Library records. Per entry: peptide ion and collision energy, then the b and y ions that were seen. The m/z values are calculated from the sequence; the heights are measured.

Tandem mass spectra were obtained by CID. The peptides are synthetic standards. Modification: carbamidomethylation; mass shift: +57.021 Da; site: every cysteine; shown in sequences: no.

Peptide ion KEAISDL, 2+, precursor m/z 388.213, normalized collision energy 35
<644.325, 999> b6
<442.266, 709> b4
<334.161, 460> y3
<529.298, 280> b5
<247.129, 240> y2
<132.102, 220> y1
<329.182, 80> b3
<447.245, 80> y4
<322.666, 60> b6²⁺
<518.282, 50> y5
<258.145, 30> b2

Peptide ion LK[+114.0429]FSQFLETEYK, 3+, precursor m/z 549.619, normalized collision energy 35
<669.309, 999> y5
<489.774, 519> b7²⁺
<782.393, 410> y6
<433.232, 390> b6²⁺
<540.266, 370> y4
<465.234, 360> y7²⁺
<865.457, 320> b6
<718.388, 300> b5
<391.700, 260> y6²⁺
<929.461, 180> y7
<359.698, 170> b5²⁺
<604.819, 120> b9²⁺
<310.176, 110> y2
<439.219, 80> y3
<356.229, 70> b2
<646.314, 70> y10²⁺
<503.298, 60> b3
<529.264, 50> y8²⁺
<750.872, 50> b11²⁺
<590.330, 40> b4
<295.668, 30> b4²⁺
<978.541, 30> b7
<335.158, 20> y5²⁺
<572.780, 20> y9²⁺
<767.383, 20> y11²⁺
<554.295, 10> b8²⁺

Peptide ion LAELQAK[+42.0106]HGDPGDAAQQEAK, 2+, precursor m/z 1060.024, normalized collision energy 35
<1014.485, 999> y10
<1105.564, 869> b10
<745.384, 200> y7
<1374.665, 190> b13
<1323.592, 160> y13
<933.515, 120> b8
<1186.533, 120> y12
<990.537, 50> b9
<1516.739, 50> b15
<1644.798, 50> b16
<903.442, 40> y17²⁺
<1129.512, 40> y11
<1445.702, 40> b14
<1493.698, 40> y14
<1564.735, 40> y15
<674.347, 30> y6
<796.456, 30> b7
<967.964, 30> y18²⁺
<986.972, 30> b19²⁺
<555.314, 20> b5
<860.411, 20> y8
<886.932, 20> b17²⁺
<951.453, 20> b18²⁺
<1259.638, 20> b12
<1901.899, 20> b18
<475.251, 10> y4
<603.310, 10> y5
<1772.856, 10> b17

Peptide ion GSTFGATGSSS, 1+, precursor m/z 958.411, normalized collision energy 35
<853.369, 999> b10
<766.337, 833> b9
<713.310, 738> y8
<566.242, 571> y7
<814.358, 476> y9
<438.183, 452> y5
<622.283, 428> b7
<679.305, 285> b8
<521.235, 166> b6
<509.220, 119> y6
<901.390, 24> y10

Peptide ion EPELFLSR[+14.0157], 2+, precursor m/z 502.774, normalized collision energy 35
<389.251, 999> y3
<536.319, 490> y4
<276.167, 460> y2
<189.135, 250> y1
<389.727, 140> y6²⁺
<227.103, 70> b2
<649.403, 70> y5
<778.446, 70> y6
<438.253, 50> y7²⁺
<469.229, 50> b4
<356.145, 40> b3
<816.414, 40> b7
<268.663, 30> y4²⁺
<616.298, 20> b5
<729.382, 20> b6
<875.499, 20> y7

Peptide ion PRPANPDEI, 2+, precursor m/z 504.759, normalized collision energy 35
<439.212, 999> b8²⁺
<536.294, 240> b5
<748.374, 240> b7
<473.224, 230> y4
<877.416, 180> b8
<374.690, 90> b7²⁺
<254.161, 40> b2
<261.145, 40> y2
<422.251, 40> b4
<456.233, 20> y8²⁺
<587.267, 20> y5
<755.357, 20> y7

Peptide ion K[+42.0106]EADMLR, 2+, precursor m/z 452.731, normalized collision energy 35
<605.308, 999> y5
<300.155, 250> b2
<534.270, 180> y4
<419.243, 160> y3
<734.350, 120> y6
<371.193, 110> b3
<486.219, 80> b4
<288.203, 60> y2
<175.119, 40> y1
<617.260, 20> b5
<730.344, 20> b6

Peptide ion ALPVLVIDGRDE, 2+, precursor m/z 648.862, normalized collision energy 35
<556.801, 999> y10²⁺
<704.321, 190> y6
<593.402, 170> b6
<803.389, 160> y7
<591.237, 150> y5
<476.210, 130> y4
<706.486, 120> b7
<1034.636, 110> b10
<821.513, 90> b8
<494.334, 80> b5
<916.473, 80> y8
<517.821, 70> b10²⁺
<1112.595, 60> y10
<263.087, 50> y2
<575.335, 50> b11²⁺
<381.250, 40> b4
<613.343, 30> y11²⁺
<419.188, 20> y3
<878.535, 20> b9
<1149.663, 20> b11
<458.740, 10> y8²⁺

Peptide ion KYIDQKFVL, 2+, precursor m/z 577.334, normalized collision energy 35
<511.787, 999> b8²⁺
<520.277, 979> b4
<634.392, 390> y5
<1025.567, 390> y8
<862.503, 280> y7
<776.430, 230> b6
<923.499, 220> b7
<749.419, 200> y6
<462.253, 190> b7²⁺
<405.250, 170> b3
<506.334, 150> y4
<231.170, 130> y2
<648.335, 110> b5
<292.166, 90> b2
<375.213, 70> y6²⁺
<513.287, 50> y8²⁺
<388.719, 40> b6²⁺
<1022.567, 40> b8
<378.239, 30> y3
<431.755, 20> y7²⁺

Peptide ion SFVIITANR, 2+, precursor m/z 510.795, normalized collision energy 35
<574.331, 999> y5
<461.247, 919> y4
<687.415, 899> y6
<447.260, 649> b4
<334.176, 619> b3
<786.483, 589> y7
<560.344, 569> b5
<360.199, 549> y3
<235.108, 480> b2
<661.392, 390> b6
<289.162, 330> y2
<393.745, 190> y7²⁺
<732.429, 100> b7
<467.279, 30> y8²⁺
<846.472, 30> b8
<175.119, 20> y1
<344.211, 20> y6²⁺

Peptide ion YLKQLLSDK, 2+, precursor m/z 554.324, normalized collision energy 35
<831.493, 999> y7
<416.250, 838> y7²⁺
<703.398, 586> y6
<472.792, 413> y8²⁺
<533.308, 287> b4
<575.340, 287> y5
<349.172, 276> y3
<462.256, 264> y4
<759.476, 195> b6
<961.535, 184> b8
<646.392, 161> b5
<277.155, 126> b2
<944.578, 92> y8
<405.250, 57> b3
<481.271, 57> b8²⁺
<262.140, 46> y2
<846.508, 46> b7
<380.242, 23> b6²⁺
<352.203, 11> y6²⁺
<423.758, 11> b7²⁺

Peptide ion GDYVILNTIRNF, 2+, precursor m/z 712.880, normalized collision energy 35
<1145.631, 999> b10
<630.341, 839> b11²⁺
<573.319, 500> b10²⁺
<684.370, 440> y11²⁺
<436.230, 420> y3
<877.489, 290> y7
<280.129, 270> y2
<764.405, 270> y6
<548.271, 260> b5
<661.356, 260> b6
<990.573, 240> y8
<549.314, 230> y4
<989.530, 220> b9
<650.362, 160> y5
<435.187, 150> b4
<876.446, 100> b8
<1259.674, 80> b11
<775.398, 70> b7
<336.119, 60> b3
<626.856, 30> y10²⁺
<1089.641, 20> y9
<545.324, 10> y9²⁺

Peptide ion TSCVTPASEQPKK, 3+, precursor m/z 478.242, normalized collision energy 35
<622.819, 999> y11²⁺
<542.803, 140> y10²⁺
<442.745, 120> y8²⁺
<666.335, 110> y12²⁺
<493.269, 90> y9²⁺
<189.087, 80> b2
<448.186, 40> b4
<884.484, 30> y8
<349.118, 20> b3
<372.261, 20> y3
<716.394, 20> y6
<500.319, 10> y4
<643.806, 10> b12²⁺
<717.324, 10> b7